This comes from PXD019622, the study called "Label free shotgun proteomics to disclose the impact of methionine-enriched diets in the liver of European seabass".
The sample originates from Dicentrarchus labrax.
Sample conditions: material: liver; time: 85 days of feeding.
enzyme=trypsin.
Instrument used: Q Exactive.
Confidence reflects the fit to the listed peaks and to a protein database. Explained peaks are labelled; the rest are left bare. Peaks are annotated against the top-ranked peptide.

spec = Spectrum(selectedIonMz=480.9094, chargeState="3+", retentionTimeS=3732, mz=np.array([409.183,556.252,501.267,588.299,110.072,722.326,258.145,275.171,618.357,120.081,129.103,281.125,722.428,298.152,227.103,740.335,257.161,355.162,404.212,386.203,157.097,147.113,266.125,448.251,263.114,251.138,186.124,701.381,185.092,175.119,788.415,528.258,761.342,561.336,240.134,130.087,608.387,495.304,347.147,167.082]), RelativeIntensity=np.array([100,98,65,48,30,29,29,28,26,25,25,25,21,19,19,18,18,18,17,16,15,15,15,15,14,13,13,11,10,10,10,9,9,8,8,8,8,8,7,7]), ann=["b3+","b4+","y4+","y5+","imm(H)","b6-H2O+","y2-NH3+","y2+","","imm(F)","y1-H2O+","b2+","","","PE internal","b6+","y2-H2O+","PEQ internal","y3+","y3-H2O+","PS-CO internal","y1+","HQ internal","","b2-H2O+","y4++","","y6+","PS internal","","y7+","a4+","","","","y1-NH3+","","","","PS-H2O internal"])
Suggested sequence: [Acetyl]-THQFPSLSPEQK
Est. probability: 99%
Backbone bonds with an ion: 10 of 11
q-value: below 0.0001
Order not shown by the fragments: T1-H2